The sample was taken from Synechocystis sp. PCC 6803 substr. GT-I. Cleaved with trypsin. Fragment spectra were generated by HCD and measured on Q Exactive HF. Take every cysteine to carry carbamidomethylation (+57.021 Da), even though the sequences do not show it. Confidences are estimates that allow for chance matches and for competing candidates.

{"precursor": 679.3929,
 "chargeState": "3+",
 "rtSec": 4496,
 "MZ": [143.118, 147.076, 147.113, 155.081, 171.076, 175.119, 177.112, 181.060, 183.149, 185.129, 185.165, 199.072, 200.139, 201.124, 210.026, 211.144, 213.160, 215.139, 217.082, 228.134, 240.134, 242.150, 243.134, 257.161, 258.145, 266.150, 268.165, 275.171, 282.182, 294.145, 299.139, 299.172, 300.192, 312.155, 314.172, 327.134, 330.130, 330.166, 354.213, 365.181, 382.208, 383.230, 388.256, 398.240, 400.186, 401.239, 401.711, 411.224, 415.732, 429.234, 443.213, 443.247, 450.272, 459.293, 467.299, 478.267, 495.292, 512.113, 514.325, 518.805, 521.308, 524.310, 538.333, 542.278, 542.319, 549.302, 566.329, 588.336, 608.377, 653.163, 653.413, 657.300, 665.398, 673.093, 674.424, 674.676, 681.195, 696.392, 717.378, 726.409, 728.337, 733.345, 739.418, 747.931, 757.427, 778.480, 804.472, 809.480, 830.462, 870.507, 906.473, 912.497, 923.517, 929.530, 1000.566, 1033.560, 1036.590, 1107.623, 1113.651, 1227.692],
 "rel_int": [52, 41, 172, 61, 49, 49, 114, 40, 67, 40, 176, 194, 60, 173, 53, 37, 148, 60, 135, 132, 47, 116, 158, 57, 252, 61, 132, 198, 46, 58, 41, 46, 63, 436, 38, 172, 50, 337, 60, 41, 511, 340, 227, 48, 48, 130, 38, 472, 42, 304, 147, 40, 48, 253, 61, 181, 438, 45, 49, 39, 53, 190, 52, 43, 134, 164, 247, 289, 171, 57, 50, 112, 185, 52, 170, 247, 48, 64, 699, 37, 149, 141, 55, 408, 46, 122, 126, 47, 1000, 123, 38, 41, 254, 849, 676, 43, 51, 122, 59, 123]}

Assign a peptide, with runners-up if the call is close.
ESLVLPGLNLAVLEEALQK
Match probability: 99%

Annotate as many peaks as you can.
{"830.462": "y7", "929.530": "y8", "717.378": "y6", "1000.566": "y9", "382.208": "int PGLN", "411.224": "b4-H2O", "495.292": "int PGLNL", "312.155": "b3-H2O", "747.931": "y14(2+)", "330.166": "b3", "429.234": "b4", "588.336": "y5", "923.517": "b9", "459.293": "y4", "258.145": "y2-NH3", "566.329": "int PGLNLA", "388.256": "y3", "275.171": "y2", "199.072": "b2-H2O", "524.310": "b5-H2O", "185.165": "int LV-CO", "201.124": "int SL", "147.113": "y1", "243.134": "int LE", "213.160": "int LV", "443.213": "int LEEA", "217.082": "b2", "542.319": "b5", "268.165": "int LPG", "228.134": "int LN", "401.239": "a4", "804.472": "y15(2+)", "1227.692": "y11", "242.150": "int LQ", "183.149": "int LP-CO", "696.392": "b7", "300.192": "int SLV", "155.081": "int PG", "200.139": "int LN-CO", "215.139": "int LE-CO", "1113.651": "y10", "257.161": "y2-H2O", "739.418": "y14-NH3(2+)", "330.130": "int EEA", "514.325": "a5", "398.240": "int GLNL", "809.480": "b8", "299.172": "int NLA", "282.182": "int SLV-H2O", "415.732": "y7(2+)", "912.497": "y8-NH3", "185.129": "int LA", "314.172": "int EAL", "211.144": "int LP"}

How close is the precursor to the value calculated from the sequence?
Since the calculated m/z is 679.3928, the error works out to +0.2 ppm.

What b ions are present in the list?
b2, b3, b4, b5, b7, b8 and b9.